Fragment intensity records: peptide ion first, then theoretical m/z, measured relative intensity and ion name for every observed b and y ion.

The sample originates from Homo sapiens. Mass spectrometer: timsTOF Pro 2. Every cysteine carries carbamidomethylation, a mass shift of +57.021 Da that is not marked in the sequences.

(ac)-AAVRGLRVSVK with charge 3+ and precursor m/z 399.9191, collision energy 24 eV
333.213	8	y3
383.738	25	b7(2+)
432.282	15	y4
433.272	17	b8(2+)
440.262	12	b4
476.788	100	b9(2+)
497.283	11	b5
507.333	17	y9(2+)
526.322	34	b10(2+)
542.851	65	y10(2+)
610.367	24	b6
701.467	5	y6
758.488	11	y7

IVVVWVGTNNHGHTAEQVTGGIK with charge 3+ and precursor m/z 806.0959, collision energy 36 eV
213.160	69	b2
312.228	79	b3
411.297	48	b4
475.287	52	y5
597.376	32	b5
696.444	39	b6
781.887	100	y15(2+)
860.922	40	y17(2+)
910.456	99	y18(2+)
1003.496	49	y19(2+)
1053.030	62	y20(2+)
1102.564	39	y21(2+)

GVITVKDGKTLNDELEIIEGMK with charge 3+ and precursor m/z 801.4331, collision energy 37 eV
270.181	33	b3
371.229	48	b4
577.301	78	y5
713.419	68	b7
735.894	56	b14(2+)
792.436	64	b15(2+)
819.428	33	y7
845.440	100	y15(2+)
902.953	37	y16(2+)
913.499	65	b17(2+)
967.001	70	y17(2+)
1016.535	74	y18(2+)
1067.059	63	y19(2+)
1176.582	46	y10

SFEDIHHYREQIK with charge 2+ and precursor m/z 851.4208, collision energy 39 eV
260.197	63	y2
479.177	100	b4
729.320	64	b6
836.462	74	y6
866.379	51	b7
973.521	62	y7
1110.580	59	y8
1185.544	66	b9
1314.586	27	b10
1555.729	75	b12

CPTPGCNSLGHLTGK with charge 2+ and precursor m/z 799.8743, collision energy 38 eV
359.138	52	b3
555.325	77	y5
1143.557	72	y11
1240.610	100	y12
1294.567	83	b12
1452.636	62	b14

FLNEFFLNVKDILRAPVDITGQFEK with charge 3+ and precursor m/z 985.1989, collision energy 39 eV
375.203	59	b3
504.245	73	b4
822.436	52	y7
915.510	85	y16(2+)
937.463	33	y8
1022.065	100	y18(2+)
1078.607	36	y19(2+)
1133.584	22	y10
1152.141	47	y20(2+)
1347.219	32	y23(2+)
1367.699	23	b11

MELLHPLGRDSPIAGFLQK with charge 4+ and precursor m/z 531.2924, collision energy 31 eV
261.090	45	b2
275.171	63	y2
374.174	76	b3
388.255	77	y3
446.241	63	b8(2+)
535.324	97	y4
538.293	50	y10(2+)
592.345	57	y5
624.317	57	b5
625.322	35	b11(2+)
644.854	17	y12(2+)
663.382	99	y6
749.922	47	y14(2+)
765.909	100	b14(2+)
776.466	29	y7
818.452	87	y15(2+)
873.519	63	y8
891.476	26	b8
931.536	65	y17(2+)

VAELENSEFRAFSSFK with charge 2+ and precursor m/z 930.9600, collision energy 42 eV
300.155	100	b3
413.239	98	b4
468.245	74	y4
542.282	80	b5
615.314	8	y5
686.351	62	y6
1118.563	52	y9
1319.638	42	y11
1393.675	19	b12
1448.680	26	y12
1567.739	42	b14